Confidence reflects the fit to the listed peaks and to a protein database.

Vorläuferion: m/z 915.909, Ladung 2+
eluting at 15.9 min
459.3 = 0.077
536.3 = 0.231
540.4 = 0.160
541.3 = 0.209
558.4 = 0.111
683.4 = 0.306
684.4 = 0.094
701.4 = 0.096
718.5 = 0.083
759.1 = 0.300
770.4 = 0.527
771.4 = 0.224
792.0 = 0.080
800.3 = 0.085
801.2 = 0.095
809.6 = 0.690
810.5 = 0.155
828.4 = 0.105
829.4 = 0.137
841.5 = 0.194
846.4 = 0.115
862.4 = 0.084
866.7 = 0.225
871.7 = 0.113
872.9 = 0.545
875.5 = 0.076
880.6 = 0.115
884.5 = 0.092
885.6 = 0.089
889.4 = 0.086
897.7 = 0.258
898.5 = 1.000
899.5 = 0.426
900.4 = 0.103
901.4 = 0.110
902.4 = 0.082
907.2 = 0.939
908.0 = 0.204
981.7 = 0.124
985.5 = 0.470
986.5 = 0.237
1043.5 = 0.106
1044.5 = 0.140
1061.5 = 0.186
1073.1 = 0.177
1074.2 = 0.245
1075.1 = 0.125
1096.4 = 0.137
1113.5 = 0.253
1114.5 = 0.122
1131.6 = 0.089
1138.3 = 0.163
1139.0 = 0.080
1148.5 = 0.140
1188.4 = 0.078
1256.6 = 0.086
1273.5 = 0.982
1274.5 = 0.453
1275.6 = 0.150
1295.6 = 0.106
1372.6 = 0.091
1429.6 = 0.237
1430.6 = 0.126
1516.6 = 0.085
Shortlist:
* VNTSGVC[+57.0215]QSGASFC[+57.0215]QTK (secure)
Modified residues: carbamidomethylation on C7 and carbamidomethylation on C14
Molecular formula: C73H119N23O28S2
Share of listed intensity explained: 73%
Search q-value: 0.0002
Protein: Uncharacterized protein (A0A9L0SPJ1)
Residues the ladder does not order: C14-K17
Ions assigned: 459.3 b5, 536.3 y4, 540.4 b6-H2O, 541.3 b6-NH3, 558.4 b6, 683.4 y5, 684.4 y5 isotope, 701.4 b7-NH3, 718.5 b7, 759.1 y14++, 770.4 y6, 771.4 y6 isotope, 809.6 y15++, 828.4 b8-H2O, 829.4 b8-NH3, 841.5 y7, 846.4 b8, 866.7 y16++, 898.5 y8, 899.5 y8 isotope, 907.2 precursor-H2O++, 985.5 y9, 986.5 y9 isotope, 1043.5 b11-H2O, 1044.5 b11-NH3, 1061.5 b11, 1113.5 y10, 1114.5 y10 isotope, 1148.5 b12, 1256.6 y11-NH3, 1273.5 y11, 1274.5 y11 isotope, 1295.6 b13, 1372.6 y12, 1429.6 y13, 1430.6 y13 isotope, 1516.6 y14

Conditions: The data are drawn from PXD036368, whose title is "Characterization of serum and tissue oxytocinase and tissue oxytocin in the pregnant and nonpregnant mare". The origin of the sample is Equus caballus. Proteins were cut into peptides with trypsin. What were the spectra measured on? Orbitrap Fusion. MS2 resolution: low (0.5 m/z tolerance).